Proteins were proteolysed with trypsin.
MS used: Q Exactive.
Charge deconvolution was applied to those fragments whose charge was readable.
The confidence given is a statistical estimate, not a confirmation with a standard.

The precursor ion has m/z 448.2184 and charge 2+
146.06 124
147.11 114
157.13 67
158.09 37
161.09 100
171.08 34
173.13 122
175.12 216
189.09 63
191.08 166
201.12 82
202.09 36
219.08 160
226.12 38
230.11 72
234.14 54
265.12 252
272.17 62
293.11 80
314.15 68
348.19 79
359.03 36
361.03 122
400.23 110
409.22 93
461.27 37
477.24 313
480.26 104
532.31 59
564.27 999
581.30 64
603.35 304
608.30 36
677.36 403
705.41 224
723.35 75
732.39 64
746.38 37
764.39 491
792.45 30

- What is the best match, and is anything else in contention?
  MSISGSSAR, 99%

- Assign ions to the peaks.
  158.09 y1-NH3, 173.13 internal SI-CO, 175.12 y1, 191.08 a2, 201.12 internal SI, 219.08 b2, 314.15 b3-H2O, 477.24 y5, 564.27 y6, 677.36 y7, 746.38 y8-H2O, 764.39 y8

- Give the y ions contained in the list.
  y1, y5, y6, y7 and y8.

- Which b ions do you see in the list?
  b2.

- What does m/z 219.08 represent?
  Peak at m/z 219.08, assigned b2: the first 2 residues (MS), charge 1+.

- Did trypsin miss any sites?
  No.